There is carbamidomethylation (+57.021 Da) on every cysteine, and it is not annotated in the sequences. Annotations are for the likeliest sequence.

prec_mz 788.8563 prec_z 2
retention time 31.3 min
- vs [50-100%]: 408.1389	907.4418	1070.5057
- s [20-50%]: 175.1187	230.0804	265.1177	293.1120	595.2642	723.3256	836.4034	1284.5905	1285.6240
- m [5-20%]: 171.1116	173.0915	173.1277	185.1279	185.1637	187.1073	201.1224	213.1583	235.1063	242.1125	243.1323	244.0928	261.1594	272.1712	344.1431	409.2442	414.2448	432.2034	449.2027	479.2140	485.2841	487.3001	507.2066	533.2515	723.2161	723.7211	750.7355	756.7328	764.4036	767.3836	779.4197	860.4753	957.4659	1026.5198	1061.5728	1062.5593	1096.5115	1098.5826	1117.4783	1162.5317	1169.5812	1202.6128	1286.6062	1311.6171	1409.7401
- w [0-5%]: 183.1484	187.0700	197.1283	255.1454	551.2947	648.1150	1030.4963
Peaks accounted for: 175.1187 [y(1) +R], 272.1712 [y(2) +P], 432.2034 [y(3) +C], 595.2642 [y(4) +Y], 723.3256 [y(5) +Q], 836.4034 [y(6) +L], 907.4418 [y(7) +A], 1070.5057 [y(8) +Y], 1169.5812 [y(9) +V], 1284.5905 [y(10) +D], 293.1120 [b(2) +YE], 408.1389 [b(3) +D], 507.2066 [b(4) +V], 255.1454 [y(2)-17], 265.1177 [a(2)], 479.2140 [a(4)], 185.1279 [internal AL], 235.1063 [internal YA], 344.1431 [internal EDV], 449.2027 [internal DVYA]
First choice: YEDVYALQYCPR - 0.99
Mods: only the fixed ones; Mass error: -3.0 ppm; Backbone bonds with an ion: 10 of 11; Order not fixed by the main ion series: Y1-E2

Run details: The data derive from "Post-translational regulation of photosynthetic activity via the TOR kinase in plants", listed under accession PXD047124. The specimen is from Nicotiana benthamiana. Experimental condition: material: leaf; treatment: AZD-8055 (TOR inhibitor); dose: 10 µM. The protease here was trypsin. MS instrument: Q Exactive | fragmentation: HCD.